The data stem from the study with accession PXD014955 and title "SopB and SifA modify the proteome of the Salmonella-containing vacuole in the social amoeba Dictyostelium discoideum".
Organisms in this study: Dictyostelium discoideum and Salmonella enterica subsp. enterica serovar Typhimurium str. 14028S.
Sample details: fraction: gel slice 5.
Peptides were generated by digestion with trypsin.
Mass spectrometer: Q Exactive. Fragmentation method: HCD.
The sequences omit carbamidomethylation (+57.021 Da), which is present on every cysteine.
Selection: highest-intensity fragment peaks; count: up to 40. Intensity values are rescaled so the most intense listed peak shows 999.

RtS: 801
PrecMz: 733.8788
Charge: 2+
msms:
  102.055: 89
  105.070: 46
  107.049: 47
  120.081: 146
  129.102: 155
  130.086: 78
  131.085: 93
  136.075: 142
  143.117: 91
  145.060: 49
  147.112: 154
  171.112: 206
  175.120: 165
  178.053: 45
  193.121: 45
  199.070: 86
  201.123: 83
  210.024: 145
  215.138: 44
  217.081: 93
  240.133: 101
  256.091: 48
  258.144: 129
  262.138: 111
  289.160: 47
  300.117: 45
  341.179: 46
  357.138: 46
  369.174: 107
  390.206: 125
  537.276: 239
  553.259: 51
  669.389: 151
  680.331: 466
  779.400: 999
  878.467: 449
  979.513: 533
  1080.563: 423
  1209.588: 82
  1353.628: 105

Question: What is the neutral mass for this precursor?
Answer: 1465.743 Da, which is the difference m/z − 1.00728 multiplied by 2.

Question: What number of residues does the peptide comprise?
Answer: It contains 13 residues.

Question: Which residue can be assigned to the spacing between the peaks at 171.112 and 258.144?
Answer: Here the gap is 87.032, a match for serine (S) with its residue mass of 87.032.

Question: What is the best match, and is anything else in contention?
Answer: LGSETTVVE[Methyl]FTNR
Assignment confidence: 90%

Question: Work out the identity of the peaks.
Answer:
779.40: y6
979.51: y8
680.33: y5
878.47: y7
1080.56: y9
537.28: y4
171.11: b2
175.12: y1
120.08: imm F
258.14: b3
390.21: y3
369.17: b4-H2O
240.13: b3-H2O
217.08: internal-SE
143.12: a2
102.06: imm E
199.07: internal-SE-H2O
201.12: internal-TV
145.06: internal-GS
289.16: y2